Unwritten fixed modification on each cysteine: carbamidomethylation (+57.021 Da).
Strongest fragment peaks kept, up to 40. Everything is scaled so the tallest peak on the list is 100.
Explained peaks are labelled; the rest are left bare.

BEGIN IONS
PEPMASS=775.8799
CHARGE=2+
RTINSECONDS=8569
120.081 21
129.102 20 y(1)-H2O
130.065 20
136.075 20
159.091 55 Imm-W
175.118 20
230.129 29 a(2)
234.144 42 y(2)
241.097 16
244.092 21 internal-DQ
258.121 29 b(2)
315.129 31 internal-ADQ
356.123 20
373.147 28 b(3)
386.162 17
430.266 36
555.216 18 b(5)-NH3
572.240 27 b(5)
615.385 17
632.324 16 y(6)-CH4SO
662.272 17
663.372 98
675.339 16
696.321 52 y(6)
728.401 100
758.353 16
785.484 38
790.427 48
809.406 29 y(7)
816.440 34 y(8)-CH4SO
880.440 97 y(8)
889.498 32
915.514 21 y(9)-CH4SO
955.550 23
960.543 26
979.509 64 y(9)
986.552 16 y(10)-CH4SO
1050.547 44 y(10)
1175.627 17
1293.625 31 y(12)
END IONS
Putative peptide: WADQAVAITM(ox)VDSK - 99%
Molecular formula: C67H107N17O23S
Mass error: +0.4 ppm
Intensity explained: 53%
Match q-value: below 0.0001
Precursor neutral mass: 1549.745 Da
Order not fixed by the main ion series: W1-A2, T9-D12, S13-K14

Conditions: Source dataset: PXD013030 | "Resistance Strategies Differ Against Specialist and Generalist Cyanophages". Proteolytic enzyme: trypsin. Fragmentation: HCD; instrument: Q Exactive.